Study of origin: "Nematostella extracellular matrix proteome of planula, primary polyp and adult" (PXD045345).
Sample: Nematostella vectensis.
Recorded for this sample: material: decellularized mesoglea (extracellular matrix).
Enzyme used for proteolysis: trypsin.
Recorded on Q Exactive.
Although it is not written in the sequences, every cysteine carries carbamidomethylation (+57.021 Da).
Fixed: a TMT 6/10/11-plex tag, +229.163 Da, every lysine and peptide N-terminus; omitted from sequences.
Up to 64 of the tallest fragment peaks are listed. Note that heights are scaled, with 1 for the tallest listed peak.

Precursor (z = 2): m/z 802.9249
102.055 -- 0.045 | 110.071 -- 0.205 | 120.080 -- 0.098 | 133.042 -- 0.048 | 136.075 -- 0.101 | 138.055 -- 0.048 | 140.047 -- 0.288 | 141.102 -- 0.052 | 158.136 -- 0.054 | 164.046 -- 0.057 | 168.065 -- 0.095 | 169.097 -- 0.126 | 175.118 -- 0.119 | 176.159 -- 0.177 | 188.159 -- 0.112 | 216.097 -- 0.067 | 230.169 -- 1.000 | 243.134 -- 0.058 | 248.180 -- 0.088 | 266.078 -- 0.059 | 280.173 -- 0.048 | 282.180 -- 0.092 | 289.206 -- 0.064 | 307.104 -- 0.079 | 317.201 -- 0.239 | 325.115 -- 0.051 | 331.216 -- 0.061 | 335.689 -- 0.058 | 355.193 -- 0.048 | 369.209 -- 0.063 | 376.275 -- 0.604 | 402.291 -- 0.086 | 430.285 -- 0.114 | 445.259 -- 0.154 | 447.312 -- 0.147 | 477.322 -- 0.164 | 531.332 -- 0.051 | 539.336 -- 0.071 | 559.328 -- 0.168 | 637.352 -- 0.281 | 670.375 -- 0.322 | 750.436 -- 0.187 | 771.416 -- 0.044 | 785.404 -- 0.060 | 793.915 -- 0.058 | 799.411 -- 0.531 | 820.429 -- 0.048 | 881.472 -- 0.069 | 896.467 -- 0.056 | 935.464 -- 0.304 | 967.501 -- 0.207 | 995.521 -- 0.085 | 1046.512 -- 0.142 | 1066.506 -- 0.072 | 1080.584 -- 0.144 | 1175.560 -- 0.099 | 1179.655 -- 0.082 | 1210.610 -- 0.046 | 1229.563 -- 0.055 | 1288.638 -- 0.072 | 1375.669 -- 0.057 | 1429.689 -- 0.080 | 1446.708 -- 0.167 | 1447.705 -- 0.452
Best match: SIEGGFDMYK (confidence 99%)
Mods: only the fixed ones
Elemental formula: C67[13C]8H115N13[15N]2O21S
Calculated mass: 1603.8322 Da
Precursor mass error: +1.9 ppm
Share of listed intensity explained: 43%
Cleavages seen: 7 of 9
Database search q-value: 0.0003
Protein match: ATP-binding cassette sub-family F member 3 (NEMVEDRAFT_v1g190285, A7SJ11)
Position in protein: 622-631
Organism: Nematostella vectensis
Observed mass: 1603.835 Da
Ions assigned:
102.055 -- 0.045 <imm E> | 110.071 -- 0.205 <?> | 120.080 -- 0.098 <imm F> | 133.042 -- 0.048 <?> | 136.075 -- 0.101 <imm Y> | 138.055 -- 0.048 <?> | 140.047 -- 0.288 <?> | 141.102 -- 0.052 <?> | 158.136 -- 0.054 <?> | 164.046 -- 0.057 <?> | 168.065 -- 0.095 <?> | 169.097 -- 0.126 <?> | 175.118 -- 0.119 <?> | 176.159 -- 0.177 <?> | 188.159 -- 0.112 <?> | 216.097 -- 0.067 <?> | 230.169 -- 1.000 <cleaved tag> | 243.134 -- 0.058 <?> | 248.180 -- 0.088 <?> | 266.078 -- 0.059 <?> | 280.173 -- 0.048 <?> | 282.180 -- 0.092 <?> | 289.206 -- 0.064 <a(1)+> | 307.104 -- 0.079 <?> | 317.201 -- 0.239 <b(1)+> | 325.115 -- 0.051 <?> | 331.216 -- 0.061 <?> | 335.689 -- 0.058 <?> | 355.193 -- 0.048 <?> | 369.209 -- 0.063 <?> | 376.275 -- 0.604 <y(1)+> | 402.291 -- 0.086 <a(2)+> | 430.285 -- 0.114 <b(2)+> | 445.259 -- 0.154 <?> | 447.312 -- 0.147 <?> | 477.322 -- 0.164 <?> | 531.332 -- 0.051 <a(3)+> | 539.336 -- 0.071 <y(2)+> | 559.328 -- 0.168 <b(3)+> | 637.352 -- 0.281 <?> | 670.375 -- 0.322 <y(3)+> | 750.436 -- 0.187 <?> | 771.416 -- 0.044 <?> | 785.404 -- 0.060 <y(4)+> | 793.915 -- 0.058 <precursor-H2O++> | 799.411 -- 0.531 <?> | 820.429 -- 0.048 <b(6)+> | 881.472 -- 0.069 <?> | 896.467 -- 0.056 <?> | 935.464 -- 0.304 <b(7)+> | 967.501 -- 0.207 <?> | 995.521 -- 0.085 <?> | 1046.512 -- 0.142 <y(7)+> | 1066.506 -- 0.072 <b(8)+> | 1080.584 -- 0.144 <?> | 1175.560 -- 0.099 <y(8)+> | 1179.655 -- 0.082 <?> | 1210.610 -- 0.046 <?> | 1229.563 -- 0.055 <b(9)+> | 1288.638 -- 0.072 <y(9)+> | 1375.669 -- 0.057 <?> | 1429.689 -- 0.080 <?> | 1446.708 -- 0.167 <?> | 1447.705 -- 0.452 <?>